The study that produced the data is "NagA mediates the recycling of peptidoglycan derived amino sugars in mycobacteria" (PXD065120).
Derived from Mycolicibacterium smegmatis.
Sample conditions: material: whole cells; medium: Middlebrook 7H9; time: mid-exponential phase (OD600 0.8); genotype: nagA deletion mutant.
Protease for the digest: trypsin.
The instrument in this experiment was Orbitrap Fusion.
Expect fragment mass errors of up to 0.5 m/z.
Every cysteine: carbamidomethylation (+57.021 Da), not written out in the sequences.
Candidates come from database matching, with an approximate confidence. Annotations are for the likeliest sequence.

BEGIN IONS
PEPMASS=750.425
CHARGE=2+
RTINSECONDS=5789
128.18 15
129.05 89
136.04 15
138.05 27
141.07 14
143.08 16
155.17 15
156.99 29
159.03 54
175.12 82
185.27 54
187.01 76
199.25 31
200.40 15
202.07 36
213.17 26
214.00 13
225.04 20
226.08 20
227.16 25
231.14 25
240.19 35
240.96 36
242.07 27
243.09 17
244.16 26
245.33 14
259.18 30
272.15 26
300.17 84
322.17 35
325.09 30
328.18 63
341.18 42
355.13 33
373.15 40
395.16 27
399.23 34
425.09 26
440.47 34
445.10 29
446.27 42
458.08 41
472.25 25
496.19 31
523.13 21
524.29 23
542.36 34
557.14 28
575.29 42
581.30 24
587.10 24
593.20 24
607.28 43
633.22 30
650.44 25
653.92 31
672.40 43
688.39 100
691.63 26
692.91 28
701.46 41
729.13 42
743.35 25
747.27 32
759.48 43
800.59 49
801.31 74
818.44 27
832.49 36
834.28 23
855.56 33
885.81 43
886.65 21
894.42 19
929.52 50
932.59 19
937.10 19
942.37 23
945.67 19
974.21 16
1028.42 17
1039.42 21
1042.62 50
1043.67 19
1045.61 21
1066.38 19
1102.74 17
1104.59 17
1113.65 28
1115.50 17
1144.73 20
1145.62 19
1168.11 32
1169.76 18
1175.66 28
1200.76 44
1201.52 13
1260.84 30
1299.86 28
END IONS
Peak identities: 175.12 is y1, 272.15 is a3 or y2-H2O, 300.17 is b3, 575.29 is y5, 650.44 is y12 2+, 688.39 is y6, 801.31 is y7, 929.52 is y8, 1042.62 is y9, 1043.67 is y9 13C, 1113.65 is y10, 1200.76 is y11, 1299.86 is y12
Plausible peptides:
- TVVSAIQIIADVDR [very strong, 99%]
PTMs: none
Calculated mass: 1498.8355 Da
Matched intensity: 20%
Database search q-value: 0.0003
Organism: Mycolicibacterium smegmatis
Residues the ladder does not order: T1-V2, A10-D13